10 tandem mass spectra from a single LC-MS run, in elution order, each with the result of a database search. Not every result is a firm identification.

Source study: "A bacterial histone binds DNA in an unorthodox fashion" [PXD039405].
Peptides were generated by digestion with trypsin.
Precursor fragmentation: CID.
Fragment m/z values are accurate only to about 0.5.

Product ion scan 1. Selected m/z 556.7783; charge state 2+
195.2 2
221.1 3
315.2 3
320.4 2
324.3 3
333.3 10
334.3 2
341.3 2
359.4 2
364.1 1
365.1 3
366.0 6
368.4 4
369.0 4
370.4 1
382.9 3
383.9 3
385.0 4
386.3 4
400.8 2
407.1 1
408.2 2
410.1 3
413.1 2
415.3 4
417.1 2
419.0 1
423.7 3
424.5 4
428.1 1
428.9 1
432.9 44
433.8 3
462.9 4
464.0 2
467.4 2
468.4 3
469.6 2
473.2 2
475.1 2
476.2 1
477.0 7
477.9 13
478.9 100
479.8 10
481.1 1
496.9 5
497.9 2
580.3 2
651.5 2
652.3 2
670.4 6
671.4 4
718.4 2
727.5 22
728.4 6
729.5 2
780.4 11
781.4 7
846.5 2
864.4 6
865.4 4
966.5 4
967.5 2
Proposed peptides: none found

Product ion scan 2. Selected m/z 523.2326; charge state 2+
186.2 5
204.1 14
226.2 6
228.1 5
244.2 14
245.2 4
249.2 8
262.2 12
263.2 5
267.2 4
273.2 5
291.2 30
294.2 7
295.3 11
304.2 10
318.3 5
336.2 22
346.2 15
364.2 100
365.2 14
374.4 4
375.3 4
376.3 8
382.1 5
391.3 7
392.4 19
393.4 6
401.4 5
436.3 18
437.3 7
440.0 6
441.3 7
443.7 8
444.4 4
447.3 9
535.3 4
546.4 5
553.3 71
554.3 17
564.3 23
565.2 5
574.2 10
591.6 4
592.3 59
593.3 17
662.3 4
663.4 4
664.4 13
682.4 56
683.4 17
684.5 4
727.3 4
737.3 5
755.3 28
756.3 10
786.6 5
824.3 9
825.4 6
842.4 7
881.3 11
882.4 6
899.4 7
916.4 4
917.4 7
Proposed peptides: no peptide assigned

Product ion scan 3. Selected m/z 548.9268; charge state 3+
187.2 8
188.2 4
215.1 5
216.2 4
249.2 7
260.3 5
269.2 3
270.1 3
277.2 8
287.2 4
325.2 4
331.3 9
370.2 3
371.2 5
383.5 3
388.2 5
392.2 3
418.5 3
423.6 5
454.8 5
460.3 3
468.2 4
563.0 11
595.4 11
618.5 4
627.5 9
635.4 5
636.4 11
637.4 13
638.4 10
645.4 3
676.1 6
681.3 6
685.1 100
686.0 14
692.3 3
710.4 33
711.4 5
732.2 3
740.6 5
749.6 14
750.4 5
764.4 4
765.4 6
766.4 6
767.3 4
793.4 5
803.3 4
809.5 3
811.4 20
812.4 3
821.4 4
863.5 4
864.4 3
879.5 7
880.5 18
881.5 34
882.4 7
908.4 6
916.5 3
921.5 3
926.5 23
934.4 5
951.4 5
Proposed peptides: no peptide assigned

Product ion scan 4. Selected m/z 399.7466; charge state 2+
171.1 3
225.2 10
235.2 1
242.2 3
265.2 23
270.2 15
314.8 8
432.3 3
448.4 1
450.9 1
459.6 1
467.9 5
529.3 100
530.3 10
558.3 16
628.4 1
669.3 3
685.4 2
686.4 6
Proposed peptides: {"LGVPGTVR": "good"}
Assigned peaks:
171.1 3 b_2
225.2 10 unassigned
235.2 1 unassigned
242.2 3 a_3
265.2 23 y_5²⁺
270.2 15 b_3
314.8 8 y_6²⁺
432.3 3 y_4
448.4 1 unassigned
450.9 1 unassigned
459.6 1 unassigned
467.9 5 unassigned
529.3 100 y_5
530.3 10 y_5 M+1
558.3 16 unassigned
628.4 1 y_6
669.3 3 unassigned
685.4 2 y_7
686.4 6 unassigned

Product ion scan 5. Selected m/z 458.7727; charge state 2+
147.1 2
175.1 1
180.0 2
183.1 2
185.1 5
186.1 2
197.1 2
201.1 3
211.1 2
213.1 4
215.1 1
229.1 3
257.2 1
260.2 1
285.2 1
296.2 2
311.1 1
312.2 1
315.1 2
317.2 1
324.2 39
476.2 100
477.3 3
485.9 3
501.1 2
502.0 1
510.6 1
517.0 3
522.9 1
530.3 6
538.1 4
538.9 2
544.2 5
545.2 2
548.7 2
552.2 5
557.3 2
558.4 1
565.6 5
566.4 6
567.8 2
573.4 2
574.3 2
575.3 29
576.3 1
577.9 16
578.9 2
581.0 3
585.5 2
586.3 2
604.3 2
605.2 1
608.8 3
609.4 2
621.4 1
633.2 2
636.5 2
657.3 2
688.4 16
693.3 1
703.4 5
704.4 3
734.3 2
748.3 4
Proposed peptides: {"EVLVESLK": "fair"}
Assigned peaks:
147.1 2 y_1
175.1 1 unassigned
180.0 2 unassigned
183.1 2 unassigned
185.1 5 unassigned
186.1 2 unassigned
197.1 2 unassigned
201.1 3 a_2
211.1 2 unassigned
213.1 4 unassigned
215.1 1 unassigned
229.1 3 b_2
257.2 1 unassigned
260.2 1 unassigned
285.2 1 unassigned
296.2 2 unassigned
311.1 1 unassigned
312.2 1 unassigned
315.1 2 unassigned
317.2 1 unassigned
324.2 39 b_3-H2O
476.2 100 y_4
477.3 3 y_4 M+1
485.9 3 unassigned
501.1 2 unassigned
502.0 1 unassigned
510.6 1 unassigned
517.0 3 unassigned
522.9 1 unassigned
530.3 6 unassigned
538.1 4 unassigned
538.9 2 unassigned
544.2 5 unassigned
545.2 2 unassigned
548.7 2 unassigned
552.2 5 b_5-H2O
557.3 2 unassigned
558.4 1 unassigned
565.6 5 unassigned
566.4 6 unassigned
567.8 2 unassigned
573.4 2 unassigned
574.3 2 unassigned
575.3 29 y_5
576.3 1 y_5 M+1
577.9 16 unassigned
578.9 2 unassigned
581.0 3 unassigned
585.5 2 unassigned
586.3 2 unassigned
604.3 2 unassigned
605.2 1 unassigned
608.8 3 unassigned
609.4 2 unassigned
621.4 1 unassigned
633.2 2 unassigned
636.5 2 unassigned
657.3 2 unassigned
688.4 16 y_6
693.3 1 unassigned
703.4 5 unassigned
704.4 3 unassigned
734.3 2 unassigned
748.3 4 unassigned

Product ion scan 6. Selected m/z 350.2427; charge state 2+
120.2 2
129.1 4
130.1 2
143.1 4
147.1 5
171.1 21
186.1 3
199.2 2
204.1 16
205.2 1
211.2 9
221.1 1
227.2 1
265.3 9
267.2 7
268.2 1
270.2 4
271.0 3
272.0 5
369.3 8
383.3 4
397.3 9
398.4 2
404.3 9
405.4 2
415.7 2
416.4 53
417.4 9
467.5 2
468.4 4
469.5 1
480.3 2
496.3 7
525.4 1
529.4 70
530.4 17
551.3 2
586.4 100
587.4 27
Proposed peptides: {"LGLLVGK": "good"}
Assigned peaks:
120.2 2 unassigned
129.1 4 y_1-H2O
130.1 2 unassigned
143.1 4 a_2
147.1 5 y_1
171.1 21 b_2
186.1 3 y_2-H2O
199.2 2 unassigned
204.1 16 y_2
205.2 1 unassigned
211.2 9 unassigned
221.1 1 unassigned
227.2 1 unassigned
265.3 9 y_5²⁺
267.2 7 b_3-NH3
268.2 1 unassigned
270.2 4 unassigned
271.0 3 unassigned
272.0 5 unassigned
369.3 8 a_4
383.3 4 unassigned
397.3 9 b_4
398.4 2 b_4 M+1
404.3 9 unassigned
405.4 2 unassigned
415.7 2 unassigned
416.4 53 y_4
417.4 9 y_4 M+1
467.5 2 unassigned
468.4 4 a_5
469.5 1 unassigned
480.3 2 unassigned
496.3 7 b_5
525.4 1 unassigned
529.4 70 y_5
530.4 17 y_5 M+1
551.3 2 unassigned
586.4 100 y_6
587.4 27 y_6 M+1

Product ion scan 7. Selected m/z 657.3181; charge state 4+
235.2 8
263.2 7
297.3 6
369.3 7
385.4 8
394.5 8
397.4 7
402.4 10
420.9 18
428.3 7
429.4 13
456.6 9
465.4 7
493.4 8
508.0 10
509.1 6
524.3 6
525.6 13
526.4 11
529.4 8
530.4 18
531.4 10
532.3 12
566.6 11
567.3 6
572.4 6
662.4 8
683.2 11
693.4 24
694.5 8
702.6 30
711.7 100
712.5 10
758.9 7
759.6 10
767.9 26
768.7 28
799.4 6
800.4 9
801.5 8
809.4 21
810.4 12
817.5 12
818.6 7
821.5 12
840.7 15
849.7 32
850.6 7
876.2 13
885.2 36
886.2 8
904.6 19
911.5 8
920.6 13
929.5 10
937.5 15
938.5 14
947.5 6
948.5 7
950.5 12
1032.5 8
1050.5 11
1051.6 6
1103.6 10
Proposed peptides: unknown

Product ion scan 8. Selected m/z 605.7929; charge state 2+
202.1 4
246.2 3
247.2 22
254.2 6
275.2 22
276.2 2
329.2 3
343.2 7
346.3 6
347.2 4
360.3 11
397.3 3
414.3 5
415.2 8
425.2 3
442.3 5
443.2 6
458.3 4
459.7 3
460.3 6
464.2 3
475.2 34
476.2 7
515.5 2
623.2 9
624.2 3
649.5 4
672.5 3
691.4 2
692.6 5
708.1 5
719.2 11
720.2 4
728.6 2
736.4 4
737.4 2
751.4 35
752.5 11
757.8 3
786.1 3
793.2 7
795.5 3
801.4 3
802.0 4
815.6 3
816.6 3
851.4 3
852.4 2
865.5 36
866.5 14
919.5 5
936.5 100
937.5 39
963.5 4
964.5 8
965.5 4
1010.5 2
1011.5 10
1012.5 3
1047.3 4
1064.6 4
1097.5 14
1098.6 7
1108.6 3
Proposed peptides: {"MITNQTEM(+15.99)VK": "tentative"}
Assigned peaks:
202.1 4 unassigned
246.2 3 y_2
247.2 22 unassigned
254.2 6 unassigned
275.2 22 unassigned
276.2 2 unassigned
329.2 3 unassigned
343.2 7 unassigned
346.3 6 b_3
347.2 4 unassigned
360.3 11 unassigned
397.3 3 unassigned
414.3 5 unassigned
415.2 8 unassigned
425.2 3 unassigned
442.3 5 b_4-H2O
443.2 6 b_4-NH3
458.3 4 unassigned
459.7 3 unassigned
460.3 6 b_4
464.2 3 unassigned
475.2 34 unassigned
476.2 7 unassigned
515.5 2 unassigned
623.2 9 y_5
624.2 3 y_5 M+1
649.5 4 unassigned
672.5 3 unassigned
691.4 2 unassigned
692.6 5 unassigned
708.1 5 unassigned
719.2 11 unassigned
720.2 4 unassigned
728.6 2 unassigned
736.4 4 unassigned
737.4 2 unassigned
751.4 35 y_6
752.5 11 y_6 M+1
757.8 3 unassigned
786.1 3 unassigned
793.2 7 unassigned
795.5 3 unassigned
801.4 3 b_7-NH3
802.0 4 unassigned
815.6 3 unassigned
816.6 3 unassigned
851.4 3 unassigned
852.4 2 unassigned
865.5 36 y_7
866.5 14 y_7 M+1
919.5 5 unassigned
936.5 100 unassigned
937.5 39 unassigned
963.5 4 unassigned
964.5 8 unassigned
965.5 4 unassigned
1010.5 2 unassigned
1011.5 10 unassigned
1012.5 3 unassigned
1047.3 4 unassigned
1064.6 4 b_9
1097.5 14 unassigned
1098.6 7 unassigned
1108.6 3 unassigned

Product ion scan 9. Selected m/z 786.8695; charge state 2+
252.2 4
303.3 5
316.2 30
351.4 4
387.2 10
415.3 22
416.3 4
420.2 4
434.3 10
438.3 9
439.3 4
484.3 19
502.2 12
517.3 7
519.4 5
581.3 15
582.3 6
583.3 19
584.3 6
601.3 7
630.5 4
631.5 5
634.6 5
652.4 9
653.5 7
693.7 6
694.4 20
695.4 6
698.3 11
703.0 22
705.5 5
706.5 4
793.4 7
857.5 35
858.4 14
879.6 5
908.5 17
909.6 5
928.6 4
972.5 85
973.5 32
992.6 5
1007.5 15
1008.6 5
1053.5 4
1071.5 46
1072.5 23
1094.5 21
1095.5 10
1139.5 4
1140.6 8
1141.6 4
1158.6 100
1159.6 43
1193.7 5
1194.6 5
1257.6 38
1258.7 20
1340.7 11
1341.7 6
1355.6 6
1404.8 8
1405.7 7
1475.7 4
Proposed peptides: no confident match

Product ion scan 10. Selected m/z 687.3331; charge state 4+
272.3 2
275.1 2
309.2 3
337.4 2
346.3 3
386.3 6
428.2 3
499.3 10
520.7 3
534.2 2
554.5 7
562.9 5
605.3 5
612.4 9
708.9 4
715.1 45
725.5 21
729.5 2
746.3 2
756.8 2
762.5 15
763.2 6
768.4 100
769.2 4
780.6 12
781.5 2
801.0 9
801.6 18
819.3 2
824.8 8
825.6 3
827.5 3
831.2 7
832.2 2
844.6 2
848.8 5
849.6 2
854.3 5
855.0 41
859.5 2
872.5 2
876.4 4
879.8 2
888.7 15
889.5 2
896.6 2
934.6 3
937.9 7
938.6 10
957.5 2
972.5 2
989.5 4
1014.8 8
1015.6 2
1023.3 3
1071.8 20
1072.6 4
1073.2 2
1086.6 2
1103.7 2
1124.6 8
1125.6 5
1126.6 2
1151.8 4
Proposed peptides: {"ANC(+57.02)VC(+57.02)PGLVDTPIHQFHALPEDQK": "firm"}
Assigned peaks:
272.3 2 unassigned
275.1 2 y_2
309.2 3 unassigned
337.4 2 unassigned
346.3 3 b_3
386.3 6 unassigned
428.2 3 unassigned
499.3 10 unassigned
520.7 3 unassigned
534.2 2 unassigned
554.5 7 unassigned
562.9 5 unassigned
605.3 5 b_5
612.4 9 unassigned
708.9 4 unassigned
715.1 45 y_19³⁺
725.5 21 unassigned
729.5 2 unassigned
746.3 2 unassigned
756.8 2 unassigned
762.5 15 unassigned
763.2 6 unassigned
768.4 100 unassigned
769.2 4 unassigned
780.6 12 y_13²⁺
781.5 2 unassigned
801.0 9 unassigned
801.6 18 unassigned
819.3 2 unassigned
824.8 8 b_22³⁺
825.6 3 unassigned
827.5 3 unassigned
831.2 7 y_14²⁺
832.2 2 unassigned
844.6 2 unassigned
848.8 5 unassigned
849.6 2 unassigned
854.3 5 unassigned
855.0 41 unassigned
859.5 2 unassigned
872.5 2 b_8
876.4 4 unassigned
879.8 2 unassigned
888.7 15 y_15²⁺
889.5 2 unassigned
896.6 2 unassigned
934.6 3 unassigned
937.9 7 y_16²⁺
938.6 10 unassigned
957.5 2 unassigned
972.5 2 unassigned
989.5 4 unassigned
1014.8 8 unassigned
1015.6 2 unassigned
1023.3 3 y_18²⁺
1071.8 20 y_19²⁺
1072.6 4 unassigned
1073.2 2 unassigned
1086.6 2 b_10
1103.7 2 unassigned
1124.6 8 unassigned
1125.6 5 unassigned
1126.6 2 unassigned
1151.8 4 y_20²⁺